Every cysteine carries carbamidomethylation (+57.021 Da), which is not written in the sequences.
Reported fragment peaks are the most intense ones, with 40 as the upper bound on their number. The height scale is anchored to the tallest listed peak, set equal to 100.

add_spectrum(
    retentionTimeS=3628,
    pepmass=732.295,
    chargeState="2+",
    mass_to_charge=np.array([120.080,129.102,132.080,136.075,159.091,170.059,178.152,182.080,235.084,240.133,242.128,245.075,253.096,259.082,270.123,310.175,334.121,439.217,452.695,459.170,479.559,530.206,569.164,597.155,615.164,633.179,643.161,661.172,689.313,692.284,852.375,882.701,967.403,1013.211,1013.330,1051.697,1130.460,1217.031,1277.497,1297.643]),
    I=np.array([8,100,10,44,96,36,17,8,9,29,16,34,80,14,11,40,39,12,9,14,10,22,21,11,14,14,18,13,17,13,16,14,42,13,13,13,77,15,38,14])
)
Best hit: WM(ox)YDYSYEKY
Confidence: confident
Next best: -
Modified residues: oxidation on M2
Monoisotopic mass: 1462.5751 Da
Cleavages seen: 8 of 9
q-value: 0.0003
From protein: Choline kinase alpha (CHKA, P35790)
Protein positions: 350-359
Assigned peaks: W immonium 159.091, y8 1130.460, Y immonium 136.075, y7 967.403, y2 310.175, b2 334.121, y9 1277.497, y5 689.313, y6 852.375, y3 439.217, b2-64 270.123, y1 182.080

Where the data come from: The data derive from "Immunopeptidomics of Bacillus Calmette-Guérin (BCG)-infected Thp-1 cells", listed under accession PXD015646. The peptides under study were measured in the absence of a protease digestion step. The instrument used was Orbitrap Fusion Lumos.